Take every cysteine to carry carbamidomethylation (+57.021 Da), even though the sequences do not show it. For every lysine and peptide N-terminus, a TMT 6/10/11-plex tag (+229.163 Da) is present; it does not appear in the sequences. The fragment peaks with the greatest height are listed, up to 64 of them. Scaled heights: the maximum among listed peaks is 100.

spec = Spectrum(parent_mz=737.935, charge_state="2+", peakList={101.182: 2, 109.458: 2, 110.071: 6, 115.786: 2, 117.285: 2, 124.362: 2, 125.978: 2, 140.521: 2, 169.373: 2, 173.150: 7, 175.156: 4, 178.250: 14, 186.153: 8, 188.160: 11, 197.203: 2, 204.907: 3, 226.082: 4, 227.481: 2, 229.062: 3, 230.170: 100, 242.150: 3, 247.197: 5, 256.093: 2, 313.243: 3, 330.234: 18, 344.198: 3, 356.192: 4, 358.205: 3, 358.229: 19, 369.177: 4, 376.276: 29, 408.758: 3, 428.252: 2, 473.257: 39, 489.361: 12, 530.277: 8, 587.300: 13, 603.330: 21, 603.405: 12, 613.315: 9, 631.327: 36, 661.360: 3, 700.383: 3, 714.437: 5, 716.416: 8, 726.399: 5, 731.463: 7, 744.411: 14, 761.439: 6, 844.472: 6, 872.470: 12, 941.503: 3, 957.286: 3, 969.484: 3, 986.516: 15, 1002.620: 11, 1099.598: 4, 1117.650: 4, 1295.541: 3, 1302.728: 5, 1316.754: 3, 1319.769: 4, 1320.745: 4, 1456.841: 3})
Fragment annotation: 230.170 is cleaved tag; 242.150 is int IQ; 330.234 is a1; 356.192 is int IQN; 358.229 is b1; 376.276 is y1; 473.257 is b2; 489.361 is y2; 530.277 is b3; 603.330 is a4; 603.405 is y3; 613.315 is b4-H2O; 631.327 is b4; 714.437 is y4-NH3; 716.416 is a5; 726.399 is b5-H2O; 731.463 is y4; 744.411 is b5; 844.472 is a6; 872.470 is b6; 969.484 is b7-NH3; 986.516 is b7; 1002.620 is y7; 1099.598 is b8; 1117.650 is y8
Rank 1: QDGTIQNLK, very high
Mods: only the fixed ones; Matched intensity: 72%; Cleavages seen: 8 of 8; From protein: Myomegalin (PDE4DIP, Q5VU43); Residues: 279-287; Protein's organism: Homo sapiens; Measured neutral mass: 1473.855 Da; Order not fixed by the main ion series: none

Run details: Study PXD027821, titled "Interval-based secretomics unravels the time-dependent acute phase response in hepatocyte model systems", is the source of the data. Species sampled: Homo sapiens. Recorded for this sample: material: secretome (cell culture supernatant). The proteins had been digested by trypsin. Acquisition was done on Q Exactive.